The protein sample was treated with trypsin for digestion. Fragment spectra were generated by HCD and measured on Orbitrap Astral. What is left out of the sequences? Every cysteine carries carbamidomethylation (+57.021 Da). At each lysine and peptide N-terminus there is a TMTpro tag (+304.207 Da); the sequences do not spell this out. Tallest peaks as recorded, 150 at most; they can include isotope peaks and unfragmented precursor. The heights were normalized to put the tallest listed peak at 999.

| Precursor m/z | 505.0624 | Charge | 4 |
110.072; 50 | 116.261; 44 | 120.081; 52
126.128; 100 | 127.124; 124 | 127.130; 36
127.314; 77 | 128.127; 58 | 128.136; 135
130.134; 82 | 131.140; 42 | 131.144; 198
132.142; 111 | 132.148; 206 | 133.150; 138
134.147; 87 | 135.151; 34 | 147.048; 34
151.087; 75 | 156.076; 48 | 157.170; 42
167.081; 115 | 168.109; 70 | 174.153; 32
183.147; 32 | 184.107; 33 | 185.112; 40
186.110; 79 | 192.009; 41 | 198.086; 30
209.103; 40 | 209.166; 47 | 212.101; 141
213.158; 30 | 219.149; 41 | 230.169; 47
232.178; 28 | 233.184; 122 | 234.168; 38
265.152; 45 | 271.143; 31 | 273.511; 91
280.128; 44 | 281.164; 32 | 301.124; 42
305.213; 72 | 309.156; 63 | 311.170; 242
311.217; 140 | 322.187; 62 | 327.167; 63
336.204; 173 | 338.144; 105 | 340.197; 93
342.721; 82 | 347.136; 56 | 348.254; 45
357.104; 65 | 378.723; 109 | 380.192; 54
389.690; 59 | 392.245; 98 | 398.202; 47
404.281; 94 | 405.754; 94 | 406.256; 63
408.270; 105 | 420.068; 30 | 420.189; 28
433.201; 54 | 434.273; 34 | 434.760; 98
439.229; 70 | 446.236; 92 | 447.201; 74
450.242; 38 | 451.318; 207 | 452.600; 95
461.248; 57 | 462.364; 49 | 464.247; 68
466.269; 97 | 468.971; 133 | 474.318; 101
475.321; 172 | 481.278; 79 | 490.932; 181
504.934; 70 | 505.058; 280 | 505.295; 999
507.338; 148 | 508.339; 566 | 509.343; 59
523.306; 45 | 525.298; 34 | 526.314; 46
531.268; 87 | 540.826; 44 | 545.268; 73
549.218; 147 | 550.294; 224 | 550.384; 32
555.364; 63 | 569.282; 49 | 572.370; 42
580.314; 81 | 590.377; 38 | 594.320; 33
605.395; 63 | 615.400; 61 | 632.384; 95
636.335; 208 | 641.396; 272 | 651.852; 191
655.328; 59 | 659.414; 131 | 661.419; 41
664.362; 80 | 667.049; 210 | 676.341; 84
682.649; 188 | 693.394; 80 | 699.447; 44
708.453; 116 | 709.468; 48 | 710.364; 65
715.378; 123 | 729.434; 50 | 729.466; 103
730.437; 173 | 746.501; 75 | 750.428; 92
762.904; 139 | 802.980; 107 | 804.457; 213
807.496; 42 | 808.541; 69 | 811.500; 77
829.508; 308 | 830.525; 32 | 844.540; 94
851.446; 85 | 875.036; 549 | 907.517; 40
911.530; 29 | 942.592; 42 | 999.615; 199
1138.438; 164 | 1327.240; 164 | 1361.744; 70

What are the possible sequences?
VAPSAVLGPNVSIGK
Probability: 99%
Lower-ranked matches: -

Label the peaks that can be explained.
reporter 126.128
reporter 127.124
reporter 127.130
reporter 128.127
reporter 128.136
reporter 130.134
reporter 131.140
reporter 131.144
reporter 132.142
reporter 132.148
reporter 133.150
reporter 134.147
reporter 135.151
tag ion 305.213
int. PNV 311.170
y3++ 311.217
int. APSA 327.167
int. PNVS 398.202
b1 404.281
y1 451.318
b2 475.321
precursor++++ 505.058
y2 508.339
y2 isotope 509.343
int. PSAVLG 525.298
b3 572.370
b4-H2O 641.396
b4 659.414
y4 708.453
b5 730.437
b6-H2O 811.500
b6 829.508
b7 942.592
b8 999.615

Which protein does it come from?
Mannose-1-phosphate guanylyltransferase regulatory subunit alpha (GMPPA, Q96IJ6), residues 295 to 309.

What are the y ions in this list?
y1, y2, y3 and y4.